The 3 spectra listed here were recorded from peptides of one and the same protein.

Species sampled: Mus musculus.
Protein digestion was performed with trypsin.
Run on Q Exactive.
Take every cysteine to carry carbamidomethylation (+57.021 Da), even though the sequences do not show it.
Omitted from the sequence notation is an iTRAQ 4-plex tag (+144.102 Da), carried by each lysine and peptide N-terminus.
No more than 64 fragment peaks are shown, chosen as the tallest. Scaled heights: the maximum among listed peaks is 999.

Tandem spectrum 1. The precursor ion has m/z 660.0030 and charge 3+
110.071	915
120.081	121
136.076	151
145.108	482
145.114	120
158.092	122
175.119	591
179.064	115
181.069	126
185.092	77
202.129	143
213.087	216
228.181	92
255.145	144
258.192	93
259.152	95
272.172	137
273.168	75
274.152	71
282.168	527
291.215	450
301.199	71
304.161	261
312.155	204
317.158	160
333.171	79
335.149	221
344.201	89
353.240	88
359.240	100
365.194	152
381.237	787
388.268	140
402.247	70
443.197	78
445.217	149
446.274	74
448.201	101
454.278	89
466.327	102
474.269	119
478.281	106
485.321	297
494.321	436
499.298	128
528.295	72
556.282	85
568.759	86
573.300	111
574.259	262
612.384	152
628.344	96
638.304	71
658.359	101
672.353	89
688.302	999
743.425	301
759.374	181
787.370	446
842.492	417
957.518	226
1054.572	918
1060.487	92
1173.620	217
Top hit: GDQENVHPDVMLVQPR [99%]
Explained peaks:
- 175.119: y1
- 272.172: y2
- 499.298: y4
- 612.384: y5
- 743.425: y6
- 842.492: y7
- 957.518: y8
- 1054.572: y9
- 202.129: b1
- 317.158: b2
- 445.217: b3
- 574.259: b4
- 688.302: b5
- 787.370: b6
- 568.759: b9(2+)
- 158.092: y1-NH3
- 255.145: y2-NH3
- 1173.620: y10-H2O
- 759.374: a6
- 185.092: int. PD-CO
- 213.087: int. PD
- 312.155: int. PDV
- 344.201: int. VML
- 443.197: int. PDVM
- 556.282: int. PDVML
- 110.071: Imm-H
- 145.108: cleaved tag

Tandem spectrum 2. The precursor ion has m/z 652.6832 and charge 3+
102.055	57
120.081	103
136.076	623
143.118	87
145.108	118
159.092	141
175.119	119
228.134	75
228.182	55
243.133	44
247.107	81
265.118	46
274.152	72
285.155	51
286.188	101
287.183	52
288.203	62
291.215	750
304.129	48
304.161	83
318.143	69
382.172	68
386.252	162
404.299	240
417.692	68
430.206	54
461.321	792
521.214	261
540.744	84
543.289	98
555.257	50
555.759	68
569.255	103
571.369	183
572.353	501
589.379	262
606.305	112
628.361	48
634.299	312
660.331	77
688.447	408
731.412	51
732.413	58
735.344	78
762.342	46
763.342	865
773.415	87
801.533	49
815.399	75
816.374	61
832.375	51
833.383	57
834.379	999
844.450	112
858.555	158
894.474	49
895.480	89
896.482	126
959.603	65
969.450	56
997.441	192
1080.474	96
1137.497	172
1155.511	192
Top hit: ESCLEAYTGIVQGLK [99%]
Explained peaks:
- 291.215: y1
- 404.299: y2
- 461.321: y3
- 589.379: y4
- 688.447: y5
- 801.533: y6
- 858.555: y7
- 959.603: y8
- 274.152: b1
- 521.214: b3
- 634.299: b4
- 763.342: b5
- 834.379: b6
- 997.441: b7
- 1155.511: b9
- 571.369: y4-H2O
- 572.353: y4-NH3
- 816.374: b6-H2O
- 1080.474: b8-H2O
- 1137.497: b9-H2O
- 606.305: a4
- 735.344: a5
- 969.450: a7
- 228.134: int. VQ
- 243.133: int. LE
- 247.107: int. YT-H2O
- 265.118: int. YT
- 285.155: int. VQG
- 102.055: Imm-E
- 136.076: Imm-Y
- 145.108: cleaved tag

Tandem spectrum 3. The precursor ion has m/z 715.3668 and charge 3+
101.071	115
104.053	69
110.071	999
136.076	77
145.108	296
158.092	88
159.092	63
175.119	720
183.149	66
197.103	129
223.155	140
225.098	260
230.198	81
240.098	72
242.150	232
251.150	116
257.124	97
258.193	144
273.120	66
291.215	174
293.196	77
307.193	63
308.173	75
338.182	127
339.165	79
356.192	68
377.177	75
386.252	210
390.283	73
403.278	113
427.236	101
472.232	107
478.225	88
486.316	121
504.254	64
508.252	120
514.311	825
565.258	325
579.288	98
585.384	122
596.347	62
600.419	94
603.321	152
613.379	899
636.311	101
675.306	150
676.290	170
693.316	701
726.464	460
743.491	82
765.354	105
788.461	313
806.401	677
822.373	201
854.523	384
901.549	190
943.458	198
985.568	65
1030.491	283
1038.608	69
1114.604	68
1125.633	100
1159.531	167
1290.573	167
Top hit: LQQVLQMESHIQSTSDR [99%]
Explained peaks:
- 175.119: y1
- 377.177: y3
- 478.225: y4
- 565.258: y5
- 693.316: y6
- 806.401: y7
- 943.458: y8
- 472.232: y8(2+)
- 1030.491: y9
- 1159.531: y10
- 1290.573: y11
- 258.193: b1
- 386.252: b2
- 514.311: b3
- 613.379: b4
- 726.464: b5
- 854.523: b6
- 985.568: b7
- 1114.604: b8
- 158.092: y1-NH3
- 273.120: y2-NH3
- 675.306: y6-H2O
- 676.290: y6-NH3
- 596.347: b4-NH3
- 230.198: a1
- 486.316: a3
- 585.384: a4
- 197.103: int. SH-CO
- 223.155: int. HI-CO
- 225.098: int. SH
- 242.150: int. LQ
- 251.150: int. HI
- 257.124: int. QQ
- 338.182: int. SHI
- 356.192: int. QQV
- 101.071: Imm-Q
- 104.053: Imm-M
- 110.071: Imm-H
- 145.108: cleaved tag

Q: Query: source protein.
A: Importin subunit beta-1 (Kpnb1, P70168).

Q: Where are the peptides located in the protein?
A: LQQVLQMESHIQSTSDR (558-574), ESCLEAYTGIVQGLK (763-777), GDQENVHPDVMLVQPR (778-793).

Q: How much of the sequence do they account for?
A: Out of 876 residues, 48; that is 5%.